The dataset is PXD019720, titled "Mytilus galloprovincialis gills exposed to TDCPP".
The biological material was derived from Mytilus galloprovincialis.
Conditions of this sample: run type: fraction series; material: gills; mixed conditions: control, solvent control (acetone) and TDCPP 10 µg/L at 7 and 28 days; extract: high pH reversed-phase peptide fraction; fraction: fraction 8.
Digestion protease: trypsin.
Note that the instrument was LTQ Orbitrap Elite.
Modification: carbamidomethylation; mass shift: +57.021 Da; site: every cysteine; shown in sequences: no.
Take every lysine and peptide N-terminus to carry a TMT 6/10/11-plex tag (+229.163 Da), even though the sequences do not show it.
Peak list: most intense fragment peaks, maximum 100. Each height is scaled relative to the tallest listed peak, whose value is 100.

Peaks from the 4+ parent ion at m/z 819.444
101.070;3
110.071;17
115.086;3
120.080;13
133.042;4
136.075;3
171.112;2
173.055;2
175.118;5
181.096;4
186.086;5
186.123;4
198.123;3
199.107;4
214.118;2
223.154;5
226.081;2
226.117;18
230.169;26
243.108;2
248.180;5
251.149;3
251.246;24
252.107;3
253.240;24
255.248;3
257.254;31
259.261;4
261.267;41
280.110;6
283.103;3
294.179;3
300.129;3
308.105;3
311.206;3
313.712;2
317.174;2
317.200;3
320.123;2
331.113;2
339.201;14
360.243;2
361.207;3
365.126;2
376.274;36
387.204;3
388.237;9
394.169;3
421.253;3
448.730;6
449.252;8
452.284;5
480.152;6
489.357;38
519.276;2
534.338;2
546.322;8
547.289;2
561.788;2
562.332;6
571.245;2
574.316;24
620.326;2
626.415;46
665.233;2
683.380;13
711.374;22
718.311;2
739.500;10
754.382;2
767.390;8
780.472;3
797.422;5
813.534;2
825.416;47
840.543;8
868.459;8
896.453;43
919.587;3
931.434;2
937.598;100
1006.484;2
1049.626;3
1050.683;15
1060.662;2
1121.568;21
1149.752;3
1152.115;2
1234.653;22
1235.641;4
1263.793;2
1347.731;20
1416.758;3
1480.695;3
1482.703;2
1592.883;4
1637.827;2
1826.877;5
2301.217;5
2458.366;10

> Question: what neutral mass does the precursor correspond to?
By the relation M = (m/z − 1.00728) × 4, M is 3273.747 Da.

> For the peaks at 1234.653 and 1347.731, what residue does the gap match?
The interval measures 113.078 and matches leucine or isoleucine (L/I), residue mass 113.084.

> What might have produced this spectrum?
SAWHNAPQLLCFGDGQNVIPTIHIK (confidence 99%)

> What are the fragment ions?
101.070 Q immonium, 110.071 H immonium, 120.080 F immonium, 133.042 C(cam) immonium, 171.112 internal PT-CO, 173.055 internal GD, 181.096 internal PT-H2O, 186.086 internal NA, 186.123 internal NV-CO, 198.123 internal PQ-CO, 199.107 internal PT, 214.118 internal NV, 223.154 internal IH-CO, 226.117 internal PQ, 230.169 tag ion, 243.108 internal QN, 251.149 internal IH, 252.107 internal HN, 280.110 internal CF-CO, 300.129 internal GQN, 308.105 internal CF, 313.712 y3^2, 317.200 b1, 320.123 internal FGD, 339.201 internal PQL, 360.243 a2, 365.126 internal CFG, 376.274 y1, 387.204 internal LLC, 388.237 b2, 448.730 b6^2, 449.252 internal PTIH, 452.284 internal PQLL, 480.152 internal CFGD, 489.357 y2, 546.322 a3, 562.332 internal PTIHI, 574.316 b3, 626.415 y3, 683.380 a4, 711.374 b4, 739.500 y4, 754.382 b11^2, 797.422 a5, 825.416 b5, 840.543 y5, 868.459 a6, 896.453 b6, 919.587 y6-H2O, 937.598 y6, 1006.484 b16^2, 1050.683 y7, 1121.568 b8, 1149.752 y8, 1234.653 b9, 1263.793 y9, 1347.731 b10, 1826.877 b14

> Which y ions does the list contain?
y1, y2, y3, y4, y5, y6, y7, y8 and y9.

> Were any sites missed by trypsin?
No.

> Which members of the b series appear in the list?
b1, b2, b3, b4, b5, b6, b8, b9, b10, b11, b14 and b16.